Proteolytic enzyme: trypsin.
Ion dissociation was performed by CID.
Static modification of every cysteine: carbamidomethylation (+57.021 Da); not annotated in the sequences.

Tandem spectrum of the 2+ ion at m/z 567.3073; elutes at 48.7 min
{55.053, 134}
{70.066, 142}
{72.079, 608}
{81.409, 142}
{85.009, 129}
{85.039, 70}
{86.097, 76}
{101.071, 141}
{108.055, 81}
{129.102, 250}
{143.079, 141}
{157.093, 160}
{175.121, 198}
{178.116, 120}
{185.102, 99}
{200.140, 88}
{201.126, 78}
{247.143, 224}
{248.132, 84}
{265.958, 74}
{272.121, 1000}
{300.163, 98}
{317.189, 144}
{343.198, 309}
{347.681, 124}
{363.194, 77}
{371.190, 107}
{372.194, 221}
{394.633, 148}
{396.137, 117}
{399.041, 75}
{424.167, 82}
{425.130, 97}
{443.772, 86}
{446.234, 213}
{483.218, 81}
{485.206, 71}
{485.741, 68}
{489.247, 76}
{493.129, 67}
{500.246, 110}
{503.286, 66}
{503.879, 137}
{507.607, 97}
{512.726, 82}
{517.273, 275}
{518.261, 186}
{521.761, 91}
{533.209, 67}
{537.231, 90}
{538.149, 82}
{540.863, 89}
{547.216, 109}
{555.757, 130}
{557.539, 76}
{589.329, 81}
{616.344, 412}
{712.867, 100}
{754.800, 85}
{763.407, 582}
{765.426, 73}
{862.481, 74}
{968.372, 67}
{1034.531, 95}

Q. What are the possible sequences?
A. VGDVFVAEAAR
Certainty: 0.90

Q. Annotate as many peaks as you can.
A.
72.079: imm V
129.102: a2
143.079: internal-AA
175.121: y1
247.143: internal-VF
272.121: b3
300.163: y3-NH3
317.189: y3
343.198: a4
371.190: b4
446.234: y4
489.247: y9^2
500.246: b5-H2O
517.273: y5
518.261: b5
616.344: y6
763.407: y7
862.481: y8
1034.531: y10

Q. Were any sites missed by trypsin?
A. No missed cleavages.